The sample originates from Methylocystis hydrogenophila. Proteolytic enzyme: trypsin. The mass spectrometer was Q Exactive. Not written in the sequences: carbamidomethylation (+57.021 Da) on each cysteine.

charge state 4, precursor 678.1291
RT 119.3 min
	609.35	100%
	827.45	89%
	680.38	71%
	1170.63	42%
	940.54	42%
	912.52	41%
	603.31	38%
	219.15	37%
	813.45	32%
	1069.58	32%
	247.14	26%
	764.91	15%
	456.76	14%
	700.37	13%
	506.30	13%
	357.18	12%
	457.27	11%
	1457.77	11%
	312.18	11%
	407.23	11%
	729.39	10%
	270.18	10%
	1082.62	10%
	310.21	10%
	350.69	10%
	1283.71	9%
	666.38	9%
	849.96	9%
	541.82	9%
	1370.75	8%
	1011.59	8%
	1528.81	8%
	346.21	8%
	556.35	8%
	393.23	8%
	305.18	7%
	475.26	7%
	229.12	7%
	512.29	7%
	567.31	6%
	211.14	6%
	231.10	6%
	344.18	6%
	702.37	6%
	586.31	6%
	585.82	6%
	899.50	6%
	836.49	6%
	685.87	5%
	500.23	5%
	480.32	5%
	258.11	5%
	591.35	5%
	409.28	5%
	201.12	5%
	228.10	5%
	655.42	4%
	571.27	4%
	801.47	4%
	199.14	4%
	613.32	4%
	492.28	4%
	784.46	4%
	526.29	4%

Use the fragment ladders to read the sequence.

Charge 4+ and m/z 678.1291 put the neutral mass of the precursor at 2708.487 Da.

y series, read from the C-terminus, starting from water plus a proton (19.018):
y2 312.18: +293.16 = maybe H + R; order not shown
y4 512.29: +200.11 = maybe L/I + S, or T + V; order not shown
y5 609.35: +97.06 = P
y6 680.38: +71.03 = A
y7 827.45: +147.07 = F
y8 940.54: +113.09 = L/I
y9 1069.58: +129.04 = E
y10 1170.63: +101.05 = T
y11 1283.71: +113.08 = L/I
y12 1370.75: +87.04 = S
y13 1457.77: +87.02 = S
y14 1528.81: +71.04 = A
Going from the last y ion to the whole peptide (MH+): 1180.68 = a gap of unknown composition

In the b series, reading runs from the N-terminus and begins at a proton (1.007):
b2 247.14: +246.13 = maybe F + V; order not shown
b3 346.21: +99.07 = V
b4 475.26: +129.05 = E
b5 603.31: +128.05 = Q
b6 700.37: +97.06 = P
b7 813.45: +113.08 = L/I
b8 912.52: +99.07 = V
b9 1011.59: +99.07 = V
b10 1082.62: +71.03 = A

Joining the ladders at b 1082.62 and y 1528.81: 99.07 = V

These steps get as far as <246.13>VEQPLVVAVASSLTELFAP<200.11><293.16>, leaving the gaps open. L stands for leucine or isoleucine, which have the same mass.

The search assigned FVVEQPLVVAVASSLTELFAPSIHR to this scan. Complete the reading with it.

FV accounts for the 246.13 gap (calc. 246.137).
SI accounts for the 200.11 gap (calc. 200.116).
HR accounts for the 293.16 gap (calc. 293.160).
Total: 2708.490 Da calculated, 2708.487 Da from the precursor.

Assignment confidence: secure
Matched peaks: 199.14 -> int(VV); 201.12 -> int(SL); 211.14 -> int(PL); 219.15 -> a2+; 229.12 -> int(VE); 231.10 -> int(TE); 247.14 -> b2+; 258.11 -> int(EQ); 270.18 -> int(VVA); 305.18 -> y5++; 310.21 -> int(PLV); 312.18 -> y2+; 344.18 -> int(LTE); 346.21 -> b3+; 357.18 -> int(VEQ); 409.28 -> int(PLVV); 475.26 -> b4+; 480.32 -> int(PLVVA); 512.29 -> y4+; 526.29 -> y9-H2O++; 585.82 -> y10++; 586.31 -> y10++ iso1; 603.31 -> b5+; 609.35 -> y5+; 680.38 -> y6+; 685.87 -> y12++; 700.37 -> b6+; 729.39 -> y13++; 764.91 -> y14++; 813.45 -> b7+; 827.45 -> y7+; 849.96 -> y16++; 899.50 -> y17++; 912.52 -> b8+; 940.54 -> y8+; 1011.59 -> b9+; 1069.58 -> y9+; 1082.62 -> b10+; 1170.63 -> y10+; 1283.71 -> y11+; 1370.75 -> y12+; 1457.77 -> y13+; 1528.81 -> y14+